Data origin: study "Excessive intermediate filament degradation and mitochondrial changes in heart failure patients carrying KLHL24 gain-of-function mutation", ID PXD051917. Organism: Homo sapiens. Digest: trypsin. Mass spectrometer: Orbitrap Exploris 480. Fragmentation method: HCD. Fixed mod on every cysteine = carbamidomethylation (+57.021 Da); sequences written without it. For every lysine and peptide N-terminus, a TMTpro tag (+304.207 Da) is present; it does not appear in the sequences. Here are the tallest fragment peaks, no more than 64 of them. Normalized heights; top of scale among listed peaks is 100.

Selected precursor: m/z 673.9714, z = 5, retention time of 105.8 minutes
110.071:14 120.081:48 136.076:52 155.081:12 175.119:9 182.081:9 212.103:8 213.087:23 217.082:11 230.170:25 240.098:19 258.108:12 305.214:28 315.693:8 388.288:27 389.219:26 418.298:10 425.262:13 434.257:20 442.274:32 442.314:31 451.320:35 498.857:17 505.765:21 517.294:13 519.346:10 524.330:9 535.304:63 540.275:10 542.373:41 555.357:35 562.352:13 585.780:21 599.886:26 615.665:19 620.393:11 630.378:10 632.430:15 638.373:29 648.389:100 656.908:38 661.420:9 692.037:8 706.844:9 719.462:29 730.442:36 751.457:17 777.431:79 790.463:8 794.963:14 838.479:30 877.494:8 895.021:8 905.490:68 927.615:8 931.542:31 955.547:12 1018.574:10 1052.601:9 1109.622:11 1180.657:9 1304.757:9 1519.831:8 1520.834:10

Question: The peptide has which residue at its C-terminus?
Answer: R (arginine).

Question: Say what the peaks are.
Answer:
120.08  immonium F
555.36  b2
442.27  b1
638.37  y5
305.21  intact tag
505.77  b6^2
585.78  b7^2
615.67  b10^3
751.46  y6
110.07  immonium H
425.26  y3
955.55  y8
1109.62  y10
175.12  y1
524.33  y4
661.42  internal EKV
1052.60  y9
706.84  b9^2
1180.66  y11
212.10  internal GPG
790.46  internal EKVE

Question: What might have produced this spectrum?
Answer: HLPDNECIEKVEIAGPGFINVHLR
Confidence in the match: almost certain, 99%
Lower-ranked matches: none in contention
Probable co-eluting peptide: ETLEQLSEFNDSLKK (4+), giving y1 451.32, b2 535.30, b3 648.39, b4 777.43, b5 905.49, b6 1018.57